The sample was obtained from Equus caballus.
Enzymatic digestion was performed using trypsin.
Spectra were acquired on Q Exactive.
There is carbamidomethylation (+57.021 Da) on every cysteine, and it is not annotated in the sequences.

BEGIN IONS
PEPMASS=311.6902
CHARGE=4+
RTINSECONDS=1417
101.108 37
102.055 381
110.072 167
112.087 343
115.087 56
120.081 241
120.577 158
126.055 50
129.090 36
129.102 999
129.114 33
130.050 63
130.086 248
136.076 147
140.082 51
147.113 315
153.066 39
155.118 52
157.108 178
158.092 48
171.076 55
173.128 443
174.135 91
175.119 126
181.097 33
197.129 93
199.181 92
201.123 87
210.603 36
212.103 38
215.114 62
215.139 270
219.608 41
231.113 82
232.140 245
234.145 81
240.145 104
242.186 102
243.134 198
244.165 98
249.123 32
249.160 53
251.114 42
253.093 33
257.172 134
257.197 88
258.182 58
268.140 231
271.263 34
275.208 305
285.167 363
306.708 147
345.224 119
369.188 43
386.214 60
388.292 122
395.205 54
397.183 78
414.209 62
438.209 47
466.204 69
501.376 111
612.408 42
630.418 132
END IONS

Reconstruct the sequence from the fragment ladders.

For the precursor at m/z 311.6902 in charge state 4+, the neutral mass is 1242.732 Da.

y ladder as read from the C-terminus, with water plus a proton (19.018) as the base:
y1 147.113: +128.095 = K
y2 275.208: +128.095 = K
y3 388.292: +113.084 = L/I
y4 501.376: +113.084 = L/I
y5 630.418: +129.042 = E
MH+ minus the last y ion: 613.32 = residues left unassigned

From a start of one proton (1.007), the b ions read from the N-terminal end:
b2 285.167: +284.160 = possibly Q + R (order not shown)
b3 414.209: +129.042 = E

Between the cleavages of b 414.209 and y 630.418, by the precursor mass: 200.12 = possibly L/I + S, or T + V (order not shown)

Partial sequence: [gap 284.160]E[gap 200.12]ELLKK. Leu and Ile weigh the same, so both are written L.

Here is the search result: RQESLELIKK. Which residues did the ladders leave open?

- RQ: calculated 284.160, observed 284.160
- SL: calculated 200.116, observed 200.12
Total: 1242.730 Da calculated, 1242.732 Da from the precursor.

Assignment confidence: 99%
Labelled peaks: 101.11 = immonium K, 102.06 = immonium E, 112.09 = immonium R-NH3, 129.10 = y1-H2O, 129.11 = a1, 130.09 = y1-NH3, 147.11 = y1, 257.17 = a2, 257.20 = y2-H2O, 258.18 = y2-NH3, 268.14 = b2-NH3, 275.21 = y2, 285.17 = b2, 306.71 = y5-H2O++, 386.21 = a3, 388.29 = y3, 397.18 = b3-NH3, 414.21 = b3, 501.38 = y4, 612.41 = y5-H2O, 630.42 = y5